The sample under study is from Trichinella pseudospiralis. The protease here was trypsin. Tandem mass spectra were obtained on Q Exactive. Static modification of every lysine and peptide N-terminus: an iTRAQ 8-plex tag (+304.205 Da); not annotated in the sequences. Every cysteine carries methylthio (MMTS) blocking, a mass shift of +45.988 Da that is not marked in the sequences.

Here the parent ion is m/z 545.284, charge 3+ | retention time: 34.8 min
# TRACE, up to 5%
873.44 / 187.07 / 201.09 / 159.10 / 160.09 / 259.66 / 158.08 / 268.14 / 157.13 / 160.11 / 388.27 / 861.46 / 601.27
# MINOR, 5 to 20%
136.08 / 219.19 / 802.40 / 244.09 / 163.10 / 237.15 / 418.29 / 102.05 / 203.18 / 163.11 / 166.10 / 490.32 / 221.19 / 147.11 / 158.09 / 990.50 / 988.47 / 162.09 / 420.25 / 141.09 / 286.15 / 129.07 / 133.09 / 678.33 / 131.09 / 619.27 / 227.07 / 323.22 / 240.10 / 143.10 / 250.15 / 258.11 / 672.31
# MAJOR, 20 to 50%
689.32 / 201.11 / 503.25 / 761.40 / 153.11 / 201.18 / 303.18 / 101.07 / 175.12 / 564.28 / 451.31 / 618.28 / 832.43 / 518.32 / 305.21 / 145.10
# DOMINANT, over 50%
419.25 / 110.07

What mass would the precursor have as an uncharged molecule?
1632.830 Da, from (m/z − 1.00728) × 3.

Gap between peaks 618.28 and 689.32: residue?
Measured gap 71.04 versus residue mass 71.04: a match to alanine (A).

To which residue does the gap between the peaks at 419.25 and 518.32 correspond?
The gap is 99.07, which matches valine (V), residue mass 99.07.

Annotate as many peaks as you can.
* 175.12 = y1
* 303.18 = y2
* 503.25 = y4
* 618.28 = y5
* 689.32 = y6
* 802.40 = y7
* 873.44 = y8
* 988.47 = y9
* 419.25 = b1
* 518.32 = b2
* 761.40 = b4
* 832.43 = b5
* 158.09 = y1-NH3
* 286.15 = y2-NH3
* 490.32 = a2
* 258.11 = int. ADA
* 101.07 = Imm-Q
* 102.05 = Imm-E

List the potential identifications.
NVQDAIADAEQR (confidence 0.99)

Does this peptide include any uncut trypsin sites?
No, none.

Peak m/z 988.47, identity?
m/z 988.47 is identified as y9, representing the last 9 residues (DAIADAEQR), charge 1+.